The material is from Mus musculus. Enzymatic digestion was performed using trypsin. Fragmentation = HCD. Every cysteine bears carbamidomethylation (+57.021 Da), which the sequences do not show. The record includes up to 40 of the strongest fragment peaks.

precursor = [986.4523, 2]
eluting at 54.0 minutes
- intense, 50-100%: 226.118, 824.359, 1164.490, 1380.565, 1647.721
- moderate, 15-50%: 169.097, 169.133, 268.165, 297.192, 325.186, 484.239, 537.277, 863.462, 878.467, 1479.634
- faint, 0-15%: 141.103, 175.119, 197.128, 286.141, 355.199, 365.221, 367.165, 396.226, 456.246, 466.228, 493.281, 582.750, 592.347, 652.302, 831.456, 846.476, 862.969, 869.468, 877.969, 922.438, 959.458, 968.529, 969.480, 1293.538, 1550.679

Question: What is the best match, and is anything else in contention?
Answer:
1) GAPVPAVSEPQDGDDFQSR, 99%

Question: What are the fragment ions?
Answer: int AP-CO (141.103) | int AP (169.097) | int PV-CO (169.133) | y1+ (175.119) | int PV (197.128) | b3+ (226.118) | int APV (268.165) | a4+ (297.192) | b4+ (325.186) | int PAVS (355.199) | int APVP (365.221) | int PAVSE (484.239) | b6+ (493.281) | y4+ (537.277) | y10++ (582.750) | b7+ (592.347) | y5+ (652.302) | y7+ (824.359) | y17++ (922.438) | y10+ (1164.490) | y11+ (1293.538) | y12+ (1380.565) | y13+ (1479.634) | y14+ (1550.679) | y15+ (1647.721)

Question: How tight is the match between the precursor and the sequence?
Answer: We calculate m/z 986.4558, so the error is -3.5 ppm.

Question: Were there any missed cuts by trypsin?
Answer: None.

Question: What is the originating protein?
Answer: Small ribosomal subunit protein uS2m (Mrps2, Q924T2), residues 40 to 58.